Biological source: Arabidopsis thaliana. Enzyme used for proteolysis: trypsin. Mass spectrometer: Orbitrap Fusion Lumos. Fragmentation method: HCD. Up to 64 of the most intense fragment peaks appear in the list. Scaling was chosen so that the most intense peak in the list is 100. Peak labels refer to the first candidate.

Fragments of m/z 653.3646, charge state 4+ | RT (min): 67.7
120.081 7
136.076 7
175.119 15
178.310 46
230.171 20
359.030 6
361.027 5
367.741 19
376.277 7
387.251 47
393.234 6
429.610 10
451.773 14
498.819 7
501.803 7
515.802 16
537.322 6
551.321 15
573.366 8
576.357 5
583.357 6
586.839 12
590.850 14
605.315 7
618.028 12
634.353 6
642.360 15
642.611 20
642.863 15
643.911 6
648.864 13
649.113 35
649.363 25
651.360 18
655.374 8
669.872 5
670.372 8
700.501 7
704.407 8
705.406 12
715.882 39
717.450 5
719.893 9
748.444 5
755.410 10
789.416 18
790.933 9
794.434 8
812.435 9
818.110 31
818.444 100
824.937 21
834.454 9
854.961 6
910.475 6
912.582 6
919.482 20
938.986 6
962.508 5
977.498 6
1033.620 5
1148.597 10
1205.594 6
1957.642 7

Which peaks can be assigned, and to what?
175.12 y1+ +R, 367.74 y4++ +TTK(+229.16), 1033.62 y7+ +AVE, 590.85 y8++ +F, 655.37 y9++ +E, 719.89 y10++ +E, 755.41 y11++ +A, 790.93 y12++ +A, 854.96 y13++ +Q, 919.48 y14++ +E, 387.25 b3++ +(+229.16)-AK(+229.16)D, 451.77 b4++ +E, 515.80 b5++ +Q, 551.32 b6++ +A, 586.84 b7++ +A, 651.36 b8++ +E, 715.88 b9++ +E, 789.42 b10++ +F, 824.94 b11++ +A, 938.99 b13++ +VE, 717.45 y4-NH3+, 910.48 y14-H2O++, 642.36 b8-H2O++, 648.86 prec-H2O++++, 649.11 prec-NH3++++, 120.08 F immonium, 230.17 intact tag, 642.86 b8-H2O++ 13C, 649.36 prec-NH3++++ 13C

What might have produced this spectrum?
(+229.16)-AK(+229.16)DEQAAEEFAVETTK(+229.16)R (99%)

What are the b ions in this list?
b3, b4, b5, b6, b7, b8, b9, b10, b11 and b13.